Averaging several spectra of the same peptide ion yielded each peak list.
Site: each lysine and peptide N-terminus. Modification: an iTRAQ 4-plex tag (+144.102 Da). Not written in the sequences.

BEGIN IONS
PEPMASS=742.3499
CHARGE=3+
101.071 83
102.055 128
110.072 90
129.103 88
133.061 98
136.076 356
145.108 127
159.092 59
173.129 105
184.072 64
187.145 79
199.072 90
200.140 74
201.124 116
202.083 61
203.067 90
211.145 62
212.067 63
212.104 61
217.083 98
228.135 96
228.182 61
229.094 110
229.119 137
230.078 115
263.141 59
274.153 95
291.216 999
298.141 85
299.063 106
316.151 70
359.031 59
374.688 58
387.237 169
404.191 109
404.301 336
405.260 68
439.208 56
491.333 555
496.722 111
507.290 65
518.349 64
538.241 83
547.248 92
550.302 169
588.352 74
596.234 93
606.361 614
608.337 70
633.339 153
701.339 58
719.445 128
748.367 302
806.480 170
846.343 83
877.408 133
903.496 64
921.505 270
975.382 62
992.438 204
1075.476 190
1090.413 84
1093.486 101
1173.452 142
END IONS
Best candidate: EIYT(+79.97)DEDTIDSIDSLK
How sure: firm
Calculated mass: 2224.0279 Da; Order not fixed by the main ion series: T4-D5, T8-I9
Peak assignments:
291.216: y1
404.301: y2
491.333: y3
606.361: y4
719.445: y5
806.480: y6
921.505: y7
274.153: b1
387.237: b2
550.302: b3
846.343: b5
975.382: b6
1090.413: b7
588.352: y4-H2O
903.496: y7-H2O
633.339: b4-H3PO4
748.367: b5-H3PO4
877.408: b6-H3PO4
992.438: b7-H3PO4
1093.486: b8-H3PO4
1173.452: b8-H2O
173.129: SI-CO internal
199.072: DT-H2O internal
201.124: SI internal
203.067: DS internal
217.083: DT internal
229.119: ID internal
298.141: IDS-H2O internal
316.151: IDS internal
102.055: immonium E
136.076: immonium Y
145.108: cleaved tag

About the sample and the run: Sample organism: Plasmodium falciparum. Fragmentation | HCD.